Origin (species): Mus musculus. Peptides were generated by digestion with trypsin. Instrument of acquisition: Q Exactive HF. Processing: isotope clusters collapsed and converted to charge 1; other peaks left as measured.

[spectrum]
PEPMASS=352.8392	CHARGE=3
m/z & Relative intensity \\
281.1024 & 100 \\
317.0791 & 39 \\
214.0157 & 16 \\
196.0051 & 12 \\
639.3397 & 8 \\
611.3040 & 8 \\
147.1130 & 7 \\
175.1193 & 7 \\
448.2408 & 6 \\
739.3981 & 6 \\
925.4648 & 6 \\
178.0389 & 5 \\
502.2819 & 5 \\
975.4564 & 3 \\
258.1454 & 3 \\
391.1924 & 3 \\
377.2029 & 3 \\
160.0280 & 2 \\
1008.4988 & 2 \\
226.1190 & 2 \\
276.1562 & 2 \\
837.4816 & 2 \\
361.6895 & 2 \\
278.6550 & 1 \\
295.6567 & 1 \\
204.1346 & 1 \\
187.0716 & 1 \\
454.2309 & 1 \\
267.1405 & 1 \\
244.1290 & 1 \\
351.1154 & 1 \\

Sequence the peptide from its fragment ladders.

Precursor: m/z 352.8392; charge: 3+; neutral mass: 1055.496 Da.

y fragments, read from the C-terminus, starting with one water and one proton (19.018):
y1 147.1130: +128.0952 = K
y2 276.1562: +129.0432 = E
y3 377.2029: +101.0467 = T
y4 448.2408: +71.0379 = A
y5 611.3040: +163.0632 = Y
y6 739.3981: +128.0941 = K
y? 925.4648: +186.0667 = perhaps W, or A + D, or E + G (order unknown)
Spacing between the final y ion and MH+: 131.04 = M

That gives M[gap 186.0667]KYATEK; these steps do not settle the rest.

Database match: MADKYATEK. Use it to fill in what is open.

Gap 186.0667 -> AD (186.064)
Total: 1055.496 Da calculated, 1055.496 Da from the precursor.

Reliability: very strong, 99%
Ion assignments: y1 +K 147.1130, y2 +E 276.1562, y3 +T 377.2029, y4 +A 448.2408, y5 +Y 611.3040, y6 +K 739.3981, y8 +AD 925.4648, y2-H2O 258.1454, y6-NH3²⁺ 361.6895, y8-H2O²⁺ 454.2309